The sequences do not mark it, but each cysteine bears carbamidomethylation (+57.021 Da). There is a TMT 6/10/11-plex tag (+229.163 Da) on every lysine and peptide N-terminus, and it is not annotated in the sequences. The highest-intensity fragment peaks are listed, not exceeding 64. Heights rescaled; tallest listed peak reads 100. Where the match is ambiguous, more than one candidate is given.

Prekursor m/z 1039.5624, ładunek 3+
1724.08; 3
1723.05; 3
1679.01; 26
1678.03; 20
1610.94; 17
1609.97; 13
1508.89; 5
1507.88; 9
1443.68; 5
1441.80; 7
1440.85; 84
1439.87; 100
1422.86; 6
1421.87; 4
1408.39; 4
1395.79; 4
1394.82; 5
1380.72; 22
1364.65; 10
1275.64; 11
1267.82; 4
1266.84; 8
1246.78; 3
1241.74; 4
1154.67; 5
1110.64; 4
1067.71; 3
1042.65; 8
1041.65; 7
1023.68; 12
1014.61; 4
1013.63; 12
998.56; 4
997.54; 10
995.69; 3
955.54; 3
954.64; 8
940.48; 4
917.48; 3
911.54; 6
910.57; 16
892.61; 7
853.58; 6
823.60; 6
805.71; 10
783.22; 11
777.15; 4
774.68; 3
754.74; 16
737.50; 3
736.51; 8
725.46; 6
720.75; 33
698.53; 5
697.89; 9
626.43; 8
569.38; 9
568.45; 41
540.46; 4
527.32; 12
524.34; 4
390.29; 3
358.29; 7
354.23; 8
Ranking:
- QPIPASSMPQQIGIPTSSLTQVVHSAGR | 99%
Modified residues: only the fixed ones; Elemental formula: C132[13C]4H227N38[15N]O42S; Theoretical neutral mass: 3115.6651 Da; Bond coverage: 20 of 27; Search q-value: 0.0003; From protein: Serine/threonine-protein kinase WNK1 (WNK1, Q9H4A3); Protein positions: 1229-1256; Taxon: Homo sapiens; Order taken from the database: P2-I3, P4-A5, P9-Q10, P15-T16, S25-R28
Ions assigned:
y4: 390.29
y5: 527.32
y6: 626.43
y7: 725.46
y8: 853.58
y9: 954.64
y10: 1067.71
y11: 1154.67
y12: 1241.74
y14: 1439.87
y14(2+): 720.75
y15(2+): 777.15
y16: 1609.97
y16(2+): 805.71
y17: 1723.05
y25(2+): 1275.64
y27(2+): 1380.72
b1: 358.29
b3: 568.45
b5: 736.51
b6: 823.60
b7: 910.57
b8: 1041.65
b10: 1266.84
b11: 1394.82
b11(2+): 697.89
b12: 1507.88
b12(2+): 754.74
b13(2+): 783.22
b14: 1678.03
b24(2+): 1364.65
y14-H2O: 1421.87
y14-NH3: 1422.86
b7-H2O: 892.61
b8-H2O: 1023.68
a3: 540.46
a8: 1013.63
b3 isotope: 569.38
b5 isotope: 737.50
b7 isotope: 911.54
y9 isotope: 955.54
b10 isotope: 1267.82
b11 isotope: 1395.79
y14 isotope: 1440.85
b12 isotope: 1508.89
b14 isotope: 1679.01
y17 isotope: 1724.08

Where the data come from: The analysed material came from Homo sapiens. The sample: run type: fraction series; strain: Jurkat; material: cells; health: T-cell acute lymphoblastic leukemia cell line; time: 4 hours; tmt channels: vehicle (DMSO) x3, ALV1 1 µM, ALV2 1 µM; fraction: 13. The sample was digested using trypsin. MS2 spectra: CID, acquired on Orbitrap Fusion Lumos. Fragment tolerance: 0.5 m/z.